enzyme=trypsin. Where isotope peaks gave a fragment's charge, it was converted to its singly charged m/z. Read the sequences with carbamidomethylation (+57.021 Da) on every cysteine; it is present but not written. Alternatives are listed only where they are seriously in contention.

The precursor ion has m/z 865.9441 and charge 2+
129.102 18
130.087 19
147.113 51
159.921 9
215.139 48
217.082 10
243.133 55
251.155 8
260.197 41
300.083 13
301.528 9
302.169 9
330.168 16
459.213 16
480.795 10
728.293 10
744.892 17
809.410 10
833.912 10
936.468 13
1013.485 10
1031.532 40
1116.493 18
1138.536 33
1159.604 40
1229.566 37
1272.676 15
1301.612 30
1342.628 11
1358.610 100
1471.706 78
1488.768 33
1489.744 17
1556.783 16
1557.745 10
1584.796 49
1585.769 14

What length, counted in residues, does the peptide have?
Peptide length = 14 residues.

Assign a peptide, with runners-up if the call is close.
LESEIQEERDELIK (99%)

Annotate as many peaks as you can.
y1 (147.11) | y2 (260.20) | y8 (1031.53) | y9 (1159.60) | y10 (1272.68) | y12 (1488.77) | y12(2+) (744.89) | y13(2+) (809.41) | b2 (243.13) | b3 (330.17) | b4 (459.21) | b10 (1229.57) | b11 (1358.61) | b12 (1471.71) | b13 (1584.80) | y1-18 (129.10) | y1-17 (130.09) | a2 (215.14) | a3 (302.17) | a13 (1556.78) | int. ES (217.08)

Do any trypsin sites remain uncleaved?
1 altogether: after R9.

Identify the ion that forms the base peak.
The ion b11 accounts for m/z 1358.610: the first 11 residues (LESEIQEERDE), charge 1+.

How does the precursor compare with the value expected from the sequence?
The mass error is +0.1 ppm, as the calculated m/z is 865.9440.

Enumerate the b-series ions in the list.
b2, b3, b4, b10, b11, b12 and b13.